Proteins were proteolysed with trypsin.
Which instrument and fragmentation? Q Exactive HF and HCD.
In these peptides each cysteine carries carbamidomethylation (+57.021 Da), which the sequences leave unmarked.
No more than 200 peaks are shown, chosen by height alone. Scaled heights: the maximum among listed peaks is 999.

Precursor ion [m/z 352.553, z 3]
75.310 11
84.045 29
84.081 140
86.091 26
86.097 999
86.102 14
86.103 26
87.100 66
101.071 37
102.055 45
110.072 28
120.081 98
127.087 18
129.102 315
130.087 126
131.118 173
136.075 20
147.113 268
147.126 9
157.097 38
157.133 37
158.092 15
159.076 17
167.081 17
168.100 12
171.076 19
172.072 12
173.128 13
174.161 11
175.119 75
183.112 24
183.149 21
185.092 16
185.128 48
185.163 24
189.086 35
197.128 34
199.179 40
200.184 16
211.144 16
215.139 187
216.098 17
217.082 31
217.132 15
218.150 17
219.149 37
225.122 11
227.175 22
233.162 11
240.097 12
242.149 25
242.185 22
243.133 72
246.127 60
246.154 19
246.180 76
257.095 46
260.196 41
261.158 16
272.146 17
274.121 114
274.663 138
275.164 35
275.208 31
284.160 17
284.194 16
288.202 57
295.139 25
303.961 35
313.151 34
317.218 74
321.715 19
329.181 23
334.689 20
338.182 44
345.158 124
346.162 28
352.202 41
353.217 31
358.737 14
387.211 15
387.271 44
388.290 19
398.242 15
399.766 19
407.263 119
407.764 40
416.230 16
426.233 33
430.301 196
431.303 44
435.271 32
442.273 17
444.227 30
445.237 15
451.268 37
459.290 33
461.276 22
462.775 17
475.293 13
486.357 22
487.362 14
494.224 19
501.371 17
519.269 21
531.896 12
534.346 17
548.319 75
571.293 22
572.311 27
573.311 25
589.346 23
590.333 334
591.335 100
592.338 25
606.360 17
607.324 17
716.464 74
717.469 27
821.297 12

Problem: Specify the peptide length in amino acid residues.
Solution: It has 9 residues.

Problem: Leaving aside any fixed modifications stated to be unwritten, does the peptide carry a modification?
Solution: No reportable modification.

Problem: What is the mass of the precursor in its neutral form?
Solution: In daltons, 1054.637, from (m/z − 1.00728) × 3.

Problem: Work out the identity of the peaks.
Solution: 147.11 is y1, 275.21 is y2, 388.29 is y3, 501.37 is y4, 716.46 is y6, 358.74 is y6++, 407.26 is y7++, 243.13 is b2, 129.10 is y1-H2O, 130.09 is y1-NH3, 462.78 is y8-H2O++, 225.12 is b2-H2O, 215.14 is a2, 295.14 is int(PSQ-H2O), 313.15 is int(PSQ), 329.18 is int(SQL), 426.23 is int(PSQL), 84.05 is E-H2O immonium, 84.08 is K-NH3 immonium, 86.10 is L/I immonium, 101.07 is Q immonium, 102.06 is E immonium, 87.10 is L/I immonium iso1, 407.76 is y7++ iso1, 717.47 is y6 iso1

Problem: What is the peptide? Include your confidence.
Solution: LEPSQLLKK
Confidence: 0.99

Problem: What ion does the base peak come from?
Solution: Peak at m/z 86.097, assigned L/I immonium: the immonium ion of leucine or isoleucine.

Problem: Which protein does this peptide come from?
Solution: Titin (Ttn, A2ASS6), residues 5193 to 5201.